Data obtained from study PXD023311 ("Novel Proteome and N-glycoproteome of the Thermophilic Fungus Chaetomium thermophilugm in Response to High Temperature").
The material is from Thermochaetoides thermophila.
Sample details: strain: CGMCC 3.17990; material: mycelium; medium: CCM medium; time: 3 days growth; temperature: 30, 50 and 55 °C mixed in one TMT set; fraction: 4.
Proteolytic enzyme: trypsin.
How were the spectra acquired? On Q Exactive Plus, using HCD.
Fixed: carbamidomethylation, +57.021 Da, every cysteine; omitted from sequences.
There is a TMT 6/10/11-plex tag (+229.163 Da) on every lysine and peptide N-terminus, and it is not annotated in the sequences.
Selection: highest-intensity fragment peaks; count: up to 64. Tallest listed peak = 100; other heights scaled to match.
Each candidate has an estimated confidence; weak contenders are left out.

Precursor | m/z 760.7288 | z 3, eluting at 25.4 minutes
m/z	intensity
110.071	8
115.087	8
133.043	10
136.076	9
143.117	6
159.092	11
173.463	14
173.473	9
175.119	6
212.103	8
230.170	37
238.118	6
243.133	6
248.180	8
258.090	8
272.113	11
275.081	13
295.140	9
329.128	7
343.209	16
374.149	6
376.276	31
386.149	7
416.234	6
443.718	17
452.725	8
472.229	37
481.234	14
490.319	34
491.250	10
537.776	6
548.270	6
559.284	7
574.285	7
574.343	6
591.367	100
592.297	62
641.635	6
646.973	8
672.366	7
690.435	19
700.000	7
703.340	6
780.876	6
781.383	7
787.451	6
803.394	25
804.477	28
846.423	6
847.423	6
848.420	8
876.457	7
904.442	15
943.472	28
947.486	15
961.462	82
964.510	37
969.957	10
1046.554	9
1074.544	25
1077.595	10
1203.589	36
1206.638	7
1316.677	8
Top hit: CTTPNTGIEICNVTNK
Confidence: firm, 99%
Formula: C89[13C]8H164N24[15N]2O32S2 | Calculated monoisotopic mass: 2279.1655 Da | Mass error: -0.4 ppm | Explained intensity: 65% | Bonds covered: 13 of 15 | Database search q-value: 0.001 | Protein match: C3H1-type domain-containing protein (CTHT_0018490, G0S2U2) | Position in protein: 44-59 | Species: Chaetomium thermophilum | Precursor neutral mass: 2279.165 Da
Interpreted peaks: 376.276 is y1; 490.319 is y2; 591.367 is y3; 690.435 is y4; 804.477 is y5; 964.510 is y6; 1077.595 is y7; 1206.638 is y8; 491.250 is b2; 592.297 is b3; 803.394 is b5; 904.442 is b6; 961.462 is b7; 1074.544 is b8; 1203.589 is b9; 1316.677 is b10; 574.343 is y3-NH3; 787.451 is y5-NH3; 947.486 is y6-NH3; 574.285 is b3-H2O; 1046.554 is a8; 212.103 is internal-PN; 243.133 is internal-IE; 275.081 is internal-CN; 374.149 is internal-CNV; 133.043 is immonium C(cam); 230.170 is tag ion